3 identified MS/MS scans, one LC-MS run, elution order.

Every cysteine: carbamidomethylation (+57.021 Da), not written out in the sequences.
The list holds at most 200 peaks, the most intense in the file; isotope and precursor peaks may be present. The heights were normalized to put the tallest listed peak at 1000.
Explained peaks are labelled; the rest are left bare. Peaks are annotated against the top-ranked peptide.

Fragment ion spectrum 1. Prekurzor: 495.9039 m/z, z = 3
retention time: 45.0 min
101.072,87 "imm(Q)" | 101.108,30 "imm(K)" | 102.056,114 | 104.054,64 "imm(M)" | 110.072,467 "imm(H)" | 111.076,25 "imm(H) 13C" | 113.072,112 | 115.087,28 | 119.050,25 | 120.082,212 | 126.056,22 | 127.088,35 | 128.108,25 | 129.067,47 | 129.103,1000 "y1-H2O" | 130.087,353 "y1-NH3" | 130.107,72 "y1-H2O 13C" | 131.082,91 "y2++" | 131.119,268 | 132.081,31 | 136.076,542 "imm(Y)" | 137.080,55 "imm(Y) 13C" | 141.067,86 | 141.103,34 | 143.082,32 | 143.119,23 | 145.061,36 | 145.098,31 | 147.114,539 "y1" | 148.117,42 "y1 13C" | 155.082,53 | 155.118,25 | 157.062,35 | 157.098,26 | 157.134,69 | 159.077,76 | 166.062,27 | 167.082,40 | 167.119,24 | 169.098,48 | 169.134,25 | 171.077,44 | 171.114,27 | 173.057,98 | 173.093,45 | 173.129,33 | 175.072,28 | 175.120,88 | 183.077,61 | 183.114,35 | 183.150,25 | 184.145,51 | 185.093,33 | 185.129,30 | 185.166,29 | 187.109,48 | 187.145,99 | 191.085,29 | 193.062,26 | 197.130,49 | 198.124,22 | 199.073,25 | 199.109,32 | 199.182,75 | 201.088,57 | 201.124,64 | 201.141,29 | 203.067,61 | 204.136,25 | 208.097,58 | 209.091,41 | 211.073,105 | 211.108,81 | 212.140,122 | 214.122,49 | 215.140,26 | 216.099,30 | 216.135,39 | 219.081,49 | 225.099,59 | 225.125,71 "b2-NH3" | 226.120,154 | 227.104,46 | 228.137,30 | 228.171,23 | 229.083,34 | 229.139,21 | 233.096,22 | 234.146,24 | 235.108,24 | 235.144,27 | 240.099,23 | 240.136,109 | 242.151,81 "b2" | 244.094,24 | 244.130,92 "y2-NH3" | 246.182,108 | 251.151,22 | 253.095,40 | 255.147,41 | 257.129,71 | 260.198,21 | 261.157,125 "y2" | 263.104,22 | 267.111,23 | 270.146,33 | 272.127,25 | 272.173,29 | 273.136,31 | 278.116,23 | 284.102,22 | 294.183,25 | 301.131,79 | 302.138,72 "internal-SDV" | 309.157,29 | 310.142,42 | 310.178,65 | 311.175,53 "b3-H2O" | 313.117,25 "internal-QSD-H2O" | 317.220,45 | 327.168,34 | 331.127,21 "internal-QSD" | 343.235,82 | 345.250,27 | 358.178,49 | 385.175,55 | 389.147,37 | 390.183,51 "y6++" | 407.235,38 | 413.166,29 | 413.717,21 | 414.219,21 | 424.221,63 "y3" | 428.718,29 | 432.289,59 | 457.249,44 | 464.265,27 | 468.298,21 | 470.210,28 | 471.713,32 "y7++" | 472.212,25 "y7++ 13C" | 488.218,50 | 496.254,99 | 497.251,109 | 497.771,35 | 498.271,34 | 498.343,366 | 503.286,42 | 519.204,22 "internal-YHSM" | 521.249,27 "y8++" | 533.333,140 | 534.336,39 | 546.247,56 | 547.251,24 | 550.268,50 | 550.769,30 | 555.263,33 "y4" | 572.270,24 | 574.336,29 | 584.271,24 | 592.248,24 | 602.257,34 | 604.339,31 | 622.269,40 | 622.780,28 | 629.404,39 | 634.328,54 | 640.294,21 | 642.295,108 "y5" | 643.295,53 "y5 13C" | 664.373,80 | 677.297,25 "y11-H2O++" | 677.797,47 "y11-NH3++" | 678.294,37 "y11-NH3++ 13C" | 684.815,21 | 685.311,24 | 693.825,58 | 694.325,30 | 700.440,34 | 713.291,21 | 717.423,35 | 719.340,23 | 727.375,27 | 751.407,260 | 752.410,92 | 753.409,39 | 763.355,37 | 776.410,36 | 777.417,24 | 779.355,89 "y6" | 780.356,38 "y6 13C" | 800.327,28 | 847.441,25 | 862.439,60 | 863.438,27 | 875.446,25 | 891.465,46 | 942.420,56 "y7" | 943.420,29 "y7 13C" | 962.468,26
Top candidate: LQSDVYHSMYNK with an M+1 precursor, 0.99
Formula: C65H97N17O21S
Calculated monoisotopic mass: 1483.6766 Da
Bonds covered: 9 of 11

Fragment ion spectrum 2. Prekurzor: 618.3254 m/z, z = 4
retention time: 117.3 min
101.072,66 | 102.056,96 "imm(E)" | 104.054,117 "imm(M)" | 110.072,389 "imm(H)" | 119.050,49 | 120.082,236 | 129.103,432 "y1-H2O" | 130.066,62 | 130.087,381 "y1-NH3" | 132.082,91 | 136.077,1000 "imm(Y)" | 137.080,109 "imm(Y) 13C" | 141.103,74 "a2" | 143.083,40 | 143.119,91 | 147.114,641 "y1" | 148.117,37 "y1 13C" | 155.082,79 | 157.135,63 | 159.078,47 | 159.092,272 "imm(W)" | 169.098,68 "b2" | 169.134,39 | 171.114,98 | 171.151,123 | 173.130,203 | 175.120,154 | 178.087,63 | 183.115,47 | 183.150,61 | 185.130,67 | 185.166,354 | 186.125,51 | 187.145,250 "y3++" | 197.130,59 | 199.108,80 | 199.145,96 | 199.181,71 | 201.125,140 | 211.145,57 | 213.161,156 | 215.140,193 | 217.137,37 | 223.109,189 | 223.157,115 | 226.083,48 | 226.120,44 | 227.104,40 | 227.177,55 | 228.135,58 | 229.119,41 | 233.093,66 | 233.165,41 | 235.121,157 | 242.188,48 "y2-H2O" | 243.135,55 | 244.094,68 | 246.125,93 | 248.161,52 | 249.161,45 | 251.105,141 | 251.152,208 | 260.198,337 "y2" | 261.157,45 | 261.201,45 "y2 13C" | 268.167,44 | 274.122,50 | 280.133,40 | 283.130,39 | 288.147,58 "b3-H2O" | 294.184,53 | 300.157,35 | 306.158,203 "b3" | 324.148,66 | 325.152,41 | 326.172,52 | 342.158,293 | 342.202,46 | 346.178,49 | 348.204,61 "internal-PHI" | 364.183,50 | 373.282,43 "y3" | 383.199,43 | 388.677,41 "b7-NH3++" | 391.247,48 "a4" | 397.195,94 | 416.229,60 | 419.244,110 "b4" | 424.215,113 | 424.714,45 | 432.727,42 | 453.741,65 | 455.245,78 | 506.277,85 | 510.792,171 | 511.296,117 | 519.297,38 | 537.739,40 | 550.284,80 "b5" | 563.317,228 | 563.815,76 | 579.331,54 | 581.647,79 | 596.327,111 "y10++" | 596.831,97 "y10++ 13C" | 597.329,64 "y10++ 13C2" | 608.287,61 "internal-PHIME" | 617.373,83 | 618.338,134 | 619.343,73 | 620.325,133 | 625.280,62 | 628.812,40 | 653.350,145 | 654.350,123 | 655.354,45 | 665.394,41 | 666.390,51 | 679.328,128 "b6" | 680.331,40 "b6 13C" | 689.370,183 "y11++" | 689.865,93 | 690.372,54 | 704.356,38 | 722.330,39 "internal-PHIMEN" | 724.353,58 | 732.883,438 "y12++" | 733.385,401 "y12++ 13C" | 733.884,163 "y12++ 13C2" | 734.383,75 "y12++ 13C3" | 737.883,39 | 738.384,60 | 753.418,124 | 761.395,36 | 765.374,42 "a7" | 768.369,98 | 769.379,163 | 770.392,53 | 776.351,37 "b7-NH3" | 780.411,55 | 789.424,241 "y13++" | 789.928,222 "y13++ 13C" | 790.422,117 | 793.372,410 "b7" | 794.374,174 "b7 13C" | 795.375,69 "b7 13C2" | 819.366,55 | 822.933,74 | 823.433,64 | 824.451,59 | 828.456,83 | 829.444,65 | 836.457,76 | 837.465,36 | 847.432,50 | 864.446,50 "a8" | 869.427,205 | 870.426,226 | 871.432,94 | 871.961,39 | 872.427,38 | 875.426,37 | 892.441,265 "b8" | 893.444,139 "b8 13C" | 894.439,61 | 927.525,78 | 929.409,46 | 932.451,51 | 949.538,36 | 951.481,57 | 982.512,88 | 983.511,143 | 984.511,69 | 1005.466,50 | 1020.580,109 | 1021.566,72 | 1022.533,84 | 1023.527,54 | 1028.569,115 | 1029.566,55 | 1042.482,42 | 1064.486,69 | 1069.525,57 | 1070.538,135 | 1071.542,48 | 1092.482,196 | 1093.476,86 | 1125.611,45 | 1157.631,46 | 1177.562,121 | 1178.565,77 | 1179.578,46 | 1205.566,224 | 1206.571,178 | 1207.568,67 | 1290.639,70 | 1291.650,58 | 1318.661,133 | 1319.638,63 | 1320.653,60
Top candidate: APHIMENVLSWGDREPTYIIK with an M+1 precursor, 0.99
Formula: C112H173N29O32S
Calculated monoisotopic mass: 2468.2522 Da
Bonds covered: 13 of 20

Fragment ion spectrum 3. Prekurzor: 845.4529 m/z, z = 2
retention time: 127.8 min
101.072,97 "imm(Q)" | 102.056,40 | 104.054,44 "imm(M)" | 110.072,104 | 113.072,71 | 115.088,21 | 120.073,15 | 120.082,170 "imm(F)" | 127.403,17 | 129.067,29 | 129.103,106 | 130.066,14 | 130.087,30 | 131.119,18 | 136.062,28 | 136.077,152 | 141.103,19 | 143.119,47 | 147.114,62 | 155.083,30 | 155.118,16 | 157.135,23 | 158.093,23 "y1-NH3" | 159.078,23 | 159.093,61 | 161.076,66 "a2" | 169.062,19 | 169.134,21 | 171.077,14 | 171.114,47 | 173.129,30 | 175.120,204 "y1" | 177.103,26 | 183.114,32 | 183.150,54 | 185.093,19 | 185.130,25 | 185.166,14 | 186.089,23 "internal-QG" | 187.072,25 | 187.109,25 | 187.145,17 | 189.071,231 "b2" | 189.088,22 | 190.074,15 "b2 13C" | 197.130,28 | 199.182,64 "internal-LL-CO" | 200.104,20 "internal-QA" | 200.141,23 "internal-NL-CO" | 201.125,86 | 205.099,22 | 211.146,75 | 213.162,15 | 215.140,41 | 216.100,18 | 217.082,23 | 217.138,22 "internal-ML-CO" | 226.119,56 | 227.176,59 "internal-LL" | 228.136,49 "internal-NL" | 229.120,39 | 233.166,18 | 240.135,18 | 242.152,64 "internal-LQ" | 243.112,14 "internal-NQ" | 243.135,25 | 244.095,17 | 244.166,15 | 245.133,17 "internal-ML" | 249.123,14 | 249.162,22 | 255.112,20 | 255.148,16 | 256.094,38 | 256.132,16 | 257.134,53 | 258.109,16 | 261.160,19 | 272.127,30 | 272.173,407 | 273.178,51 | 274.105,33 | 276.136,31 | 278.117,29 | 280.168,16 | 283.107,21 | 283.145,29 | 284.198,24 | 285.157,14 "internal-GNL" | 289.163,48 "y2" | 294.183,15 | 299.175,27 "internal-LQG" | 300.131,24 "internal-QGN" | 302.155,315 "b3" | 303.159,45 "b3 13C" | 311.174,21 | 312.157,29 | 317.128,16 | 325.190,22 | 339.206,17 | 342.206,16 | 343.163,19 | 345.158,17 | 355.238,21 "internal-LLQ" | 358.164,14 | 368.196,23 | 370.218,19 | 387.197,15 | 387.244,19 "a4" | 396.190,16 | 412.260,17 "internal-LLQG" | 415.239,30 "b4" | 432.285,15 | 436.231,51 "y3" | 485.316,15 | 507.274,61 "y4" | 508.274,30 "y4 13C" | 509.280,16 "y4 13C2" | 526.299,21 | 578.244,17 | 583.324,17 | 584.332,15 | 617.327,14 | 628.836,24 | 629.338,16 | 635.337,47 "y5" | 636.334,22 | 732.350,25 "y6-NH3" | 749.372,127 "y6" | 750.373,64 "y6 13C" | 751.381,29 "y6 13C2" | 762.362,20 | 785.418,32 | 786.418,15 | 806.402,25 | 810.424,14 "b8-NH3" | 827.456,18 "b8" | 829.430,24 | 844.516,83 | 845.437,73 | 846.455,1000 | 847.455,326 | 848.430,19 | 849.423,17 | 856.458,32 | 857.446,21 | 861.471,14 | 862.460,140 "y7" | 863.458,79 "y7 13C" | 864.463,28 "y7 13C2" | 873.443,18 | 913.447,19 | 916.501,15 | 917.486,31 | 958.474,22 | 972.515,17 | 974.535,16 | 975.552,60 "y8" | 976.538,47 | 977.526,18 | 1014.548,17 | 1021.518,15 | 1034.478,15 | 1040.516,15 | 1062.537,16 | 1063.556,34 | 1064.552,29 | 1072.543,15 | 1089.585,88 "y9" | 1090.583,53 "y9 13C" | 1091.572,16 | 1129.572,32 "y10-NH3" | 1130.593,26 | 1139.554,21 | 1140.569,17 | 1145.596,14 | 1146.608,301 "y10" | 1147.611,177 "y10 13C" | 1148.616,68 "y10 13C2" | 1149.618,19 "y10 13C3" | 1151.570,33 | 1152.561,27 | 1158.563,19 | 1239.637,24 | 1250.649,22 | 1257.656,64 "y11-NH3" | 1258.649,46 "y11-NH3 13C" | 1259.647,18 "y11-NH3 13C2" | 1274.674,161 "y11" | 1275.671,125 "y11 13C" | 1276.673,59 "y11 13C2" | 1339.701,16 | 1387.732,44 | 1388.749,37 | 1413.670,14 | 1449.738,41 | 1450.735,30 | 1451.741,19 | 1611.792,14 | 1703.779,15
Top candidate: GMLLQGNLLNQAFNR with an M+1 precursor, 0.99
Formula: C73H121N23O21S
Calculated monoisotopic mass: 1687.8828 Da
Bonds covered: 13 of 14

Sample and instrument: Source species: Candida albicans. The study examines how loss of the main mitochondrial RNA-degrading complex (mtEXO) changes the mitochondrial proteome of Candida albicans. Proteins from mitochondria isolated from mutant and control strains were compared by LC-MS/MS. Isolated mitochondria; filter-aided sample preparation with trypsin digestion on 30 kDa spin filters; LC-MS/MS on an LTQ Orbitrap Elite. Sample conditions: material: isolated mitochondria; extract: FASP trypsin digest. Protease for the digest: trypsin. These are HCD spectra acquired on LTQ Orbitrap Elite.